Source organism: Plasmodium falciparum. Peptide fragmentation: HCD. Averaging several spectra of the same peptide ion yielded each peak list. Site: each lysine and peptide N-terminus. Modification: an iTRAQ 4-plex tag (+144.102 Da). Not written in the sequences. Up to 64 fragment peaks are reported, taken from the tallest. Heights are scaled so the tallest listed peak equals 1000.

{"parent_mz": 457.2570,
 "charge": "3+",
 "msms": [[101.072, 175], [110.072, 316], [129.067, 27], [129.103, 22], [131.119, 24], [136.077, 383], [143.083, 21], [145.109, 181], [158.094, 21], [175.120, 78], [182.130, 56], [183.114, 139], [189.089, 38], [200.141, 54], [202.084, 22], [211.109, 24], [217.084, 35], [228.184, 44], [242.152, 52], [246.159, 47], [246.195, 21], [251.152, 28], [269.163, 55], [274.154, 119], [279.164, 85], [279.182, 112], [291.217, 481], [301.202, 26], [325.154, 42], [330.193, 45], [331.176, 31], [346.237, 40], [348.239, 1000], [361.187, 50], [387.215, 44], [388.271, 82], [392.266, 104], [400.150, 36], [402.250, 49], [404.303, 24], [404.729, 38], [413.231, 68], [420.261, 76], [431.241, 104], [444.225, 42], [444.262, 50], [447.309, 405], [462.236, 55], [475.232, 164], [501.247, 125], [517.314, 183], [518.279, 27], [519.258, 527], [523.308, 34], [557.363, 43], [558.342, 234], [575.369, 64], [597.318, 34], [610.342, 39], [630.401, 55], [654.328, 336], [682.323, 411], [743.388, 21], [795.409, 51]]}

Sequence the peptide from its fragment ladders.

The precursor at m/z 457.2570 with charge 3+ has a neutral mass of 1368.749 Da.

y ladder as read from the C-terminus, with water plus a proton (19.018) as the base:
y1 291.217: +272.199 = K(+144.10)
y2 348.239: +57.022 = G
y3 447.309: +99.070 = V
y4 575.369: +128.060 = Q
MH+ - last y ion: 794.39 = a gap (residues unknown)

b series read N-terminus first; origin at a proton (1.007):
b1 274.154: +273.147 = E with the terminal +144.10
b2 361.187: +87.033 = S
b3 462.236: +101.049 = T
b4 519.258: +57.022 = G
b5 682.323: +163.065 = Y
b6 795.409: +113.086 = L/I

We match the spectrum to ESTGYIQVGK, calculated mass 1368.749 Da. The mass differences alone cannot distinguish L from I.

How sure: 0.99
Matched peaks:
* 291.217 = y1
* 348.239 = y2
* 447.309 = y3
* 575.369 = y4
* 274.154 = b1
* 361.187 = b2
* 462.236 = b3
* 519.258 = b4
* 682.323 = b5
* 795.409 = b6
* 557.363 = y4-H2O
* 558.342 = y4-NH3
* 444.225 = b3-H2O
* 501.247 = b4-H2O
* 246.159 = a1
* 654.328 = a5
* 189.089 = int(ST)
* 242.152 = int(IQ)
* 101.072 = immonium Q
* 136.077 = immonium Y
* 145.109 = cleaved tag